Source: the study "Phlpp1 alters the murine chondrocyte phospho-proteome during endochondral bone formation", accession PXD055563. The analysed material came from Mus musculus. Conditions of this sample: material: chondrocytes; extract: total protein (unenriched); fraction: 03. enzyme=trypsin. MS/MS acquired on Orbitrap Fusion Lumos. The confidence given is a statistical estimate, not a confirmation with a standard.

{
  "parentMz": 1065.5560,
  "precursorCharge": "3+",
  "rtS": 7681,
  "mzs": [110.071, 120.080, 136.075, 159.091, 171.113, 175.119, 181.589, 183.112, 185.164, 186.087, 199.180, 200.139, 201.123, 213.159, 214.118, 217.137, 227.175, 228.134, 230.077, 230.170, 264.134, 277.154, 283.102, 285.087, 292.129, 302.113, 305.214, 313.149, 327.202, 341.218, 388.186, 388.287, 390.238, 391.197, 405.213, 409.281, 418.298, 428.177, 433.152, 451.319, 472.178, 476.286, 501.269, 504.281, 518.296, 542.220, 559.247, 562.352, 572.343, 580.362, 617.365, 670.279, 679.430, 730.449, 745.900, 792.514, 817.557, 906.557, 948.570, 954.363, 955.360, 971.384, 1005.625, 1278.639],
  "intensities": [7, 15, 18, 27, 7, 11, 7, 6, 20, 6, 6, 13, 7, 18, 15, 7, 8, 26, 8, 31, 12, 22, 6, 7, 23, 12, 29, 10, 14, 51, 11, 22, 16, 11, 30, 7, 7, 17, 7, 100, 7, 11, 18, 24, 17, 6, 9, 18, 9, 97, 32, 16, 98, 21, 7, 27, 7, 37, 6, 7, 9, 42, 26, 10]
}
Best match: LVQYLLMNPTNDGGQWDMLVNIVEK[TMTpro]
Assignment confidence: probable
Other candidates: -
Theoretical neutral mass: 3193.6476 Da; Explained intensity: 76%; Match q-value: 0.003; From protein: Bleomycin hydrolase (Blmh, Q8R016); Species: Mus musculus; Order taken from the database: L1-V2, M7-L19
Peak labels: {"Imm-Y": 136.08, "Imm-W": 159.09, "a2": 185.16, "internal GQ": 186.09, "internal LL-CO": 199.18, "internal VQ-CO": 200.14, "b2": 213.16, "internal VN": 214.12, "internal LL": 227.18, "internal VQ": 228.13, "internal ND": 230.08, "internal QY-CO": 264.13, "internal YL": 277.15, "internal QY": 292.13, "internal WD": 302.11, "cleaved tag": 305.21, "internal NPT": 313.15, "internal LVN": 327.20, "b3": 341.22, "internal YLL": 390.24, "internal VQY": 391.20, "internal QYL": 405.21, "internal PTND": 428.18, "internal WDM": 433.15, "y1": 451.32, "a4": 476.29, "b4": 504.28, "internal QYLL": 518.30, "internal PTNDGG": 542.22, "y2-H2O": 562.35, "y2": 580.36, "b5": 617.37, "y3": 679.43, "b6": 730.45, "y4": 792.51, "y5": 906.56, "y6": 1005.63}